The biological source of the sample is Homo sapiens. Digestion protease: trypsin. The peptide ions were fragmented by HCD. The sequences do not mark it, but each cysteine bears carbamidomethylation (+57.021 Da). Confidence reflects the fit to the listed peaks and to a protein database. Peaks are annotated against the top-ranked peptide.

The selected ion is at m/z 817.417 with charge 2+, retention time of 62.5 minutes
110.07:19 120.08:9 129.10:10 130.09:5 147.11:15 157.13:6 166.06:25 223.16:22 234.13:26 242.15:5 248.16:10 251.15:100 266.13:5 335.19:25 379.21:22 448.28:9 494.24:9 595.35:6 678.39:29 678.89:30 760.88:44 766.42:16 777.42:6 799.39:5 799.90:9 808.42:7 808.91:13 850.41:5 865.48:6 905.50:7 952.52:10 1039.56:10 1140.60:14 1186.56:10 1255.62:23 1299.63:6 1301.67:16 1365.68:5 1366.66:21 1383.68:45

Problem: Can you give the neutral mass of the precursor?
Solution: Mass (neutral) 1632.819 Da, computed as (m/z − 1.00728) × 2.

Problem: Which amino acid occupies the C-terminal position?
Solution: That is lysine (K).

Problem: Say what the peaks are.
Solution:
  147.11 y1
  248.16 y2
  335.19 y3
  448.28 y4
  595.35 y5
  766.42 y7
  865.48 y8
  952.52 y9
  1140.60 y11
  1255.62 y12
  1383.68 y13
  760.88 y14 2+
  251.15 b2
  379.21 b3
  494.24 b4
  1186.56 b11
  1299.63 b12
  129.10 y1-H2O
  130.09 y1-NH3
  1365.68 y13-H2O
  1366.66 y13-NH3
  850.41 b8-H2O
  223.16 a2
  808.42 p-H2O 2+
  808.91 p-NH3 2+
  266.13 int(HQ)
  110.07 imm. H
  120.08 imm. F

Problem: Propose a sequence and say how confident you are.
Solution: LHQDTSSVGNFISTK 99%

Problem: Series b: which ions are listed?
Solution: b2, b3, b4, b11 and b12.

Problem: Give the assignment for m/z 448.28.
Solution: m/z 448.28: y4, the last 4 residues (ISTK), charge 1+.